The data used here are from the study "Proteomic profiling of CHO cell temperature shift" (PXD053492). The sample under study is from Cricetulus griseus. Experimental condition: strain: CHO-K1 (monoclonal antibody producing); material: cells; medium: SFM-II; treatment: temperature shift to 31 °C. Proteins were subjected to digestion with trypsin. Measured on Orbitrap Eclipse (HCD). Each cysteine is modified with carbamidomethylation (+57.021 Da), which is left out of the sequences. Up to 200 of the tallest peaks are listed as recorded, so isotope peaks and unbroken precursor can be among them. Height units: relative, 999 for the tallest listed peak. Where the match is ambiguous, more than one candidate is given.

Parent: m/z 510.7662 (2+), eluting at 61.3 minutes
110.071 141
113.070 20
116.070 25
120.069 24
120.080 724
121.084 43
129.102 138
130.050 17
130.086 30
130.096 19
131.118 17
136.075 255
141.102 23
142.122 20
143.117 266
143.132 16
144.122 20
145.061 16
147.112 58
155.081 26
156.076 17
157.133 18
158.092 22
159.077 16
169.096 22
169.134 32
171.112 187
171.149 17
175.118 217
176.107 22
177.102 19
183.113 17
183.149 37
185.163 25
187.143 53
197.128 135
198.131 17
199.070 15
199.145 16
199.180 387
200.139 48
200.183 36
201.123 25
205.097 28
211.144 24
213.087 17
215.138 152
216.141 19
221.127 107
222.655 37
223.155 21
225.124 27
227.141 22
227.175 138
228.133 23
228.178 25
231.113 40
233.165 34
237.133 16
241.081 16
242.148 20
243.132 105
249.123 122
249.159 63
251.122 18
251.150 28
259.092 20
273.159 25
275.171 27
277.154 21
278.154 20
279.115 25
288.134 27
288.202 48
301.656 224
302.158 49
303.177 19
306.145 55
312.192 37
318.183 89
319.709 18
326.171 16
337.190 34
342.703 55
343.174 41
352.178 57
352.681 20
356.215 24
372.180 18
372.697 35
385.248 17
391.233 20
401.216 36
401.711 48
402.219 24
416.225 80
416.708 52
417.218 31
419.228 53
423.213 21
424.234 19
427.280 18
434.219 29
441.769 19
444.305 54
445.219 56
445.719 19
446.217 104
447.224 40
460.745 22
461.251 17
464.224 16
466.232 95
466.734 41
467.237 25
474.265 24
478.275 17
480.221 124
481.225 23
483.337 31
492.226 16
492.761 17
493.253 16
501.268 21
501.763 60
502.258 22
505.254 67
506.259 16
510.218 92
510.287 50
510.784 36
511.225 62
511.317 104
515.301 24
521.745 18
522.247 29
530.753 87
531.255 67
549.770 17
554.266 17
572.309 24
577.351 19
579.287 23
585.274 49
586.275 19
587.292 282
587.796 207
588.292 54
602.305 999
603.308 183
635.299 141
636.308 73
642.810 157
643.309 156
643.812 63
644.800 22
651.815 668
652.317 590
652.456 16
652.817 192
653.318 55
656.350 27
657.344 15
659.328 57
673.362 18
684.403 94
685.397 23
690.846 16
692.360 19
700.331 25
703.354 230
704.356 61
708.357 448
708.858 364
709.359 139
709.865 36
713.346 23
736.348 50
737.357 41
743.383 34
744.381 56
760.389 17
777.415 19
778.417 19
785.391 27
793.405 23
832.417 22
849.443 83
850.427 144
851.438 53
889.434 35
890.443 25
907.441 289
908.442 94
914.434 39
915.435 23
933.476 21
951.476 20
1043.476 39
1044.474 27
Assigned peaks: y1 (175.118) | y2 (303.177) | y3 (434.219) | y4 (505.254) | y5 (602.305) | y5(2+) (301.656) | y6 (703.354) | y6(2+) (352.178) | y7 (850.427) | y8 (907.441) | b2 (171.112) | b3 (318.183) | b4 (419.228) | y1-NH3 (158.092) | y5-NH3 (585.274) | y6-H2O(2+) (343.174) | y7-H2O (832.417) | y7-H2O(2+) (416.708) | y8-H2O (889.434) | y8-H2O(2+) (445.219) | b4-H2O (401.216) | a2 (143.117) | a4 (391.233) | precursor-H2O(2+) (501.763) | precursor-NH3(2+) (502.258) | int. PA-CO (141.102) | int. PA (169.096) | int. GF-CO (177.102) | int. GF (205.097) | int. FT-CO (221.127) | int. FT-H2O (231.113) | int. FT (249.123) | int. GFT-H2O (288.134) | int. GFT (306.145) | F immonium (120.080) | F immonium isotope (121.084) | a2 isotope (144.122) | y5(2+) isotope (302.158) | y6(2+) isotope (352.681) | y8-H2O(2+) isotope (445.719) | y4 isotope (506.259) | y5-NH3 isotope (586.275) | y5 isotope (603.308) | y6 isotope (704.356) | y7 isotope (851.438) | y8-H2O isotope (890.443) | y8 isotope (908.442)
Putative peptide: LGFTPAMQR [0.99]
Molecular formula: C45H73N13O12S | Theoretical neutral mass: 1019.5222 Da | Precursor mass error: -4.3 ppm | Explained intensity: 36% | Cleavage: one end was not made by the enzyme